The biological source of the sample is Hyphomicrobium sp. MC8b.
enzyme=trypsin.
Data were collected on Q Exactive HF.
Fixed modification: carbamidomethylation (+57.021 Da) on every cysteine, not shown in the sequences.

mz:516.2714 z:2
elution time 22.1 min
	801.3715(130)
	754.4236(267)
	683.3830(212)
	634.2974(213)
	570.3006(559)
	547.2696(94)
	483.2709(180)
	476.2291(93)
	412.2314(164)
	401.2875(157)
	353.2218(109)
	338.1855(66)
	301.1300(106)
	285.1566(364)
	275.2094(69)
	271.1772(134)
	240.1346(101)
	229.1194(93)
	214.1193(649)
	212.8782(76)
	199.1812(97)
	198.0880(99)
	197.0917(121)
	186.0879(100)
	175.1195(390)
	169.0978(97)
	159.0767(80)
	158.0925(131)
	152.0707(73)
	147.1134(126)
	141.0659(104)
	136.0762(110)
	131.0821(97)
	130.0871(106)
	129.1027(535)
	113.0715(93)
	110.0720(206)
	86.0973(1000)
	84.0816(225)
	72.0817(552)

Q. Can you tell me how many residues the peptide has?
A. 10 residues in total.

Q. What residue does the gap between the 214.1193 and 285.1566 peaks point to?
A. Peak-to-peak difference 71.0373; matches alanine (A), residue mass 71.0371.

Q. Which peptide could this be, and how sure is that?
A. {"VNALSAGPM[+15.9949]R": 0.98}

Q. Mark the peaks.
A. [(72.0817, "imm(V)"), (86.0973, "imm(L/I)"), (131.0821, "int. SA-CO"), (141.0659, "int. SA-H2O"), (158.0925, "y1-NH3+"), (159.0767, "int. SA"), (175.1195, "y1+"), (186.0879, "int. NA"), (197.0917, "b2-NH3+"), (214.1193, "b2+"), (285.1566, "b3+"), (412.2314, "y4-CH4SO+"), (476.2291, "y4+"), (483.2709, "y5-CH4SO+"), (547.2696, "y5+"), (570.3006, "y6-CH4SO+"), (634.2974, "y6+"), (683.3830, "y7-CH4SO+"), (754.4236, "y8-CH4SO+")]

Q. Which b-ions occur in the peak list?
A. b2 and b3.

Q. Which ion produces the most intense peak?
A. That peak, m/z 86.0973, is imm(L/I): the immonium ion of leucine or isoleucine.